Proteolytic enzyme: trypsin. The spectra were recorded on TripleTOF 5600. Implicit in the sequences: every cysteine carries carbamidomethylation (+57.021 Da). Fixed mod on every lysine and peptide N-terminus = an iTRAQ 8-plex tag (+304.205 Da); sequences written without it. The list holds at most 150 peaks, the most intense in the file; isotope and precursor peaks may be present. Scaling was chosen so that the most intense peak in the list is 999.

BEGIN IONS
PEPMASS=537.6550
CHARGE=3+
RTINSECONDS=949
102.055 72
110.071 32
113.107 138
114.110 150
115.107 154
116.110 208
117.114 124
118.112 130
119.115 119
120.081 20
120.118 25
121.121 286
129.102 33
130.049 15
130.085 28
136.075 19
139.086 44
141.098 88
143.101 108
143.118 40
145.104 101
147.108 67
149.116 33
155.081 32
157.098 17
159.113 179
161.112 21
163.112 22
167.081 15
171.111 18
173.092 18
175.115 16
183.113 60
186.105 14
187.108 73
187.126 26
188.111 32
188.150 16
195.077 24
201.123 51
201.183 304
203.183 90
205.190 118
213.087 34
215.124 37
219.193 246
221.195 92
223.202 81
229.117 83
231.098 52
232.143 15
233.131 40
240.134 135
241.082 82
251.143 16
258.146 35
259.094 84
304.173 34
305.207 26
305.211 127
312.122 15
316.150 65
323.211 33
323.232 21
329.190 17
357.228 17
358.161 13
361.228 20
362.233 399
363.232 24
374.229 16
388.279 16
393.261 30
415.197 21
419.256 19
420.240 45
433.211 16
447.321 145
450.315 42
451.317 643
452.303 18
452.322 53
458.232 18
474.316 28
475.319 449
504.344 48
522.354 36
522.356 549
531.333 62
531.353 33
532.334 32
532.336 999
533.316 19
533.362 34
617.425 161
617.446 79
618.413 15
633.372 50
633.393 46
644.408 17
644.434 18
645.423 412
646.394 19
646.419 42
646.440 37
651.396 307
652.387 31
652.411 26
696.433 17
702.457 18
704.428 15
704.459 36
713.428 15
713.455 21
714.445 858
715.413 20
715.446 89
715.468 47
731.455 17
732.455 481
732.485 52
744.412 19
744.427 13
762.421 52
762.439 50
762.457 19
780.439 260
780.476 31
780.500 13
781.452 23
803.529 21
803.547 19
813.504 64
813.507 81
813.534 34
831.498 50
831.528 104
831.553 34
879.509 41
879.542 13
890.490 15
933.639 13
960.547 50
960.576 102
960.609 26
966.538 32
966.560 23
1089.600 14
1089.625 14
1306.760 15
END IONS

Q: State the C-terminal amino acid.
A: Lysine, symbol K.

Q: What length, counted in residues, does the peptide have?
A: It contains 10 residues.

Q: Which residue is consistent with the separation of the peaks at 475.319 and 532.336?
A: It works out to 57.017, which fits glycine (G) (residue mass 57.021).

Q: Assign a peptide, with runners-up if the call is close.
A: GLGISVEEAK (0.99)

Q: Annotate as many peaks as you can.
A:
102.055,E immonium
113.107,reporter ion
114.110,reporter ion
115.107,reporter ion
116.110,reporter ion
117.114,reporter ion
118.112,reporter ion
119.115,reporter ion
120.118,reporter ion
121.121,reporter ion
143.118,LG-CO internal
159.113,SV-CO internal
171.111,LG internal
183.113,IS-H2O internal
187.108,SV internal
201.123,IS internal
229.117,VE internal
231.098,EE-CO internal
240.134,GIS-H2O internal
241.082,EE-H2O internal
258.146,GIS internal
259.094,EE internal
305.211,whole tag
316.150,SVE internal
358.161,VEE internal
362.233,b1
447.321,a2
451.317,y1
452.322,y1 isotope
475.319,b2
504.344,a3
522.356,y2
532.336,b3
617.425,a4
633.393,y3-H2O
645.423,b4
651.396,y3
704.459,a5
714.445,b5-H2O
715.446,b5-H2O isotope
732.455,b5
762.421,y4-H2O
780.439,y4
803.529,a6
813.507,b6-H2O
831.528,b6
879.509,y5
966.538,y6
1089.600,b8